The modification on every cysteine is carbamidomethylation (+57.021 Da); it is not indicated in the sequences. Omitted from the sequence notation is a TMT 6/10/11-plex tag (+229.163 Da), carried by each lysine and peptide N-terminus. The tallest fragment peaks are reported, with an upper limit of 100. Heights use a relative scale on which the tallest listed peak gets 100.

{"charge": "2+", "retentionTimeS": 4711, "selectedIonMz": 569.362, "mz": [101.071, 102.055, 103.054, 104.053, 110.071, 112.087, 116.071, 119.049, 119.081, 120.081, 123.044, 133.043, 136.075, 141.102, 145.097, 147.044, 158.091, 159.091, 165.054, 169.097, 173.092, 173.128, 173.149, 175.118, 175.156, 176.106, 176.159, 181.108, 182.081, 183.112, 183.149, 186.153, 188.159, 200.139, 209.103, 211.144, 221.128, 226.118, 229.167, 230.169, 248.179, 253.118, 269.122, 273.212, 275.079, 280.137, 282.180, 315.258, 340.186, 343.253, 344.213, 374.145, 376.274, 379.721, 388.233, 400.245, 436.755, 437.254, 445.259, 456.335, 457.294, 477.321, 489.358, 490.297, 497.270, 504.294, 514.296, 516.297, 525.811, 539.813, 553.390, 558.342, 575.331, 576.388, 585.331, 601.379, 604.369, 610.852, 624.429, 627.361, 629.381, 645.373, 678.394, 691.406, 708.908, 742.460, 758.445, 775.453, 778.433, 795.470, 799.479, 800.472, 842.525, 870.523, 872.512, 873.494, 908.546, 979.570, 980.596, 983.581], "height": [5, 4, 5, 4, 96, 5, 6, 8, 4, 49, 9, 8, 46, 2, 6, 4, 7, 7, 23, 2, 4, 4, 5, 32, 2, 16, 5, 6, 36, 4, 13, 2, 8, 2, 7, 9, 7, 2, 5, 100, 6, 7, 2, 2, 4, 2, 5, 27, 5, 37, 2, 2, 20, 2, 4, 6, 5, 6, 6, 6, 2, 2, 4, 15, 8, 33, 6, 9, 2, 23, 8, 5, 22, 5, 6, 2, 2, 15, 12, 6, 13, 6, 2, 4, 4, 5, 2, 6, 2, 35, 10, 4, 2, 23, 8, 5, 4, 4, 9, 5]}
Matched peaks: immonium E at 102.055; immonium R-NH3 at 112.087; y1-NH3 at 158.091; y1 at 175.118; tag ion at 230.169; a1 at 315.258; b1 at 343.253; y4-NH3 at 497.270; y4 at 514.296; b3 at 553.390; y5 at 585.331; b4 at 624.429; y7 at 795.470
First choice: LPIAPLER [highly likely, 85%]
PTMs: only the fixed ones
Elemental formula: C50[13C]4H93N12[15N]O13
Calculated monoisotopic mass: 1136.7120 Da
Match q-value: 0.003
From protein: Complement C1s (C1S, A0ABI7YR20)
Protein positions: 593-600
Precursor neutral mass: 1136.709 Da
Residues the ladder does not order: P2-I3, P5-E7

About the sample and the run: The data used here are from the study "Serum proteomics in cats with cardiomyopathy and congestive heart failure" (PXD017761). Taxon: Felis catus. Proteins were cut into peptides with trypsin. Data acquired on Q Exactive.